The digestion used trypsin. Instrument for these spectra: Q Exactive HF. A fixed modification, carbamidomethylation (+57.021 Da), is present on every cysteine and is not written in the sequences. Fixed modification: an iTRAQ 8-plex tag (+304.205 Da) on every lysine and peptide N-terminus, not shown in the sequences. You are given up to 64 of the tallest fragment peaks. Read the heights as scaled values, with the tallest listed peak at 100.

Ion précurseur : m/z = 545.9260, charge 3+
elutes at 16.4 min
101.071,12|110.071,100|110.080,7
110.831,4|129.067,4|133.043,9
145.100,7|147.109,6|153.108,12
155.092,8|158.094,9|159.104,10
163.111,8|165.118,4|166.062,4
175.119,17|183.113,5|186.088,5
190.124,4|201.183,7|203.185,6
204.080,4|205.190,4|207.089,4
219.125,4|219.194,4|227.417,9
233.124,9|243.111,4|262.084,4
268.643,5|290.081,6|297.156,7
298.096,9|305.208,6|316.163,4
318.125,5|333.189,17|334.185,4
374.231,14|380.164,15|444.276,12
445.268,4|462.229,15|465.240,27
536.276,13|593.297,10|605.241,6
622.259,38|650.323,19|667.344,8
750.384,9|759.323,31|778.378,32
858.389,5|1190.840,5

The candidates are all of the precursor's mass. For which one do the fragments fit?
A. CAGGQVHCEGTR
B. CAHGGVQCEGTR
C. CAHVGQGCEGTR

CAGGQVHCEGTR, candidate A. Series b and y, matched ions: 12 for A, 6 for B and 6 for C.

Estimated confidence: almost certain, 99%
Marked peaks: 101.071: immonium Q, 110.071: immonium H, 129.067: AG internal, 133.043: immonium C(cam), 158.094: y1-17, 175.119: y1, 186.088: GQ internal, 262.084: CE-28 internal, 290.081: CE internal, 298.096: HC internal, 316.163: y3-17, 333.189: y3, 380.164: y6^2+, 462.229: y4, 465.240: b1, 536.276: b2, 593.297: b3, 605.241: y5-17, 622.259: y5, 650.323: b4, 750.384: a5, 759.323: y6, 778.378: b5, 858.389: y7